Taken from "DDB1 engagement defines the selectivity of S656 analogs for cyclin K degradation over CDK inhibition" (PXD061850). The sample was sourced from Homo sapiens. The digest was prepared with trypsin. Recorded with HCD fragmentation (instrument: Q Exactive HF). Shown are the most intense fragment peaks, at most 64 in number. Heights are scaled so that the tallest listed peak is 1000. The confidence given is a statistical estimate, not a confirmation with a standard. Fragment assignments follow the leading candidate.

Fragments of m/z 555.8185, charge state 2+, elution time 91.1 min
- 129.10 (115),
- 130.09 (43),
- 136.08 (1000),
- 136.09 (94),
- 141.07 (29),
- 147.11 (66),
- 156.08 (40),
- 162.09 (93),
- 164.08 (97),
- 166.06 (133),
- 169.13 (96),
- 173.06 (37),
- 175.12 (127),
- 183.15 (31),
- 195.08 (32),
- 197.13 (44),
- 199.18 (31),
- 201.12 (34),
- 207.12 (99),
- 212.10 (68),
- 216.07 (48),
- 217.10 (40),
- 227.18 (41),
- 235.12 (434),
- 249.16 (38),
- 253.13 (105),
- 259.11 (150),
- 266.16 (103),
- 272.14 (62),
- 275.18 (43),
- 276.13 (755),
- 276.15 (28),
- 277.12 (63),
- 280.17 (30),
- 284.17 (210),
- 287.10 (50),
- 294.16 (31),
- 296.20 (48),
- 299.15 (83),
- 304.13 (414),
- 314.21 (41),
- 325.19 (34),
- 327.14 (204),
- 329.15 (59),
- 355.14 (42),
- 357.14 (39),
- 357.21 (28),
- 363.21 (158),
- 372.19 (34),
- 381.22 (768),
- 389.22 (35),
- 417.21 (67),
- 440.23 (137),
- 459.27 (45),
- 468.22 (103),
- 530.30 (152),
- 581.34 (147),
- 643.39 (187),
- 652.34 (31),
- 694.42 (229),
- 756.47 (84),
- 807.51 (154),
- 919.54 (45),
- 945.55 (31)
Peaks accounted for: 147.11 y1; 284.17 y2; 381.22 y3; 581.34 y5; 694.42 y6; 807.51 y7; 141.07 b1; 304.13 b2; 417.21 b3; 129.10 y1-H2O; 130.09 y1-NH3; 266.16 y2-H2O; 363.21 y3-H2O; 287.10 b2-NH3; 276.13 a2; 389.22 a3; 199.18 internal LL-CO; 201.12 internal LS; 207.12 internal PH-CO; 227.18 internal LL; 235.12 internal PH; 296.20 internal LLS-H2O; 314.21 internal LLS; 136.08 imm(Y)
Candidate: (+26)-NYLLSLPHK
Confidence: 85%
Calculated mass: 1109.6233 Da; Mass error: -0.8 ppm; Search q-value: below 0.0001; Source protein: Mitogen-activated protein kinase 1 (MAPK1, P28482); Location: 262-270; Species: Homo sapiens; Observed mass: 1109.622 Da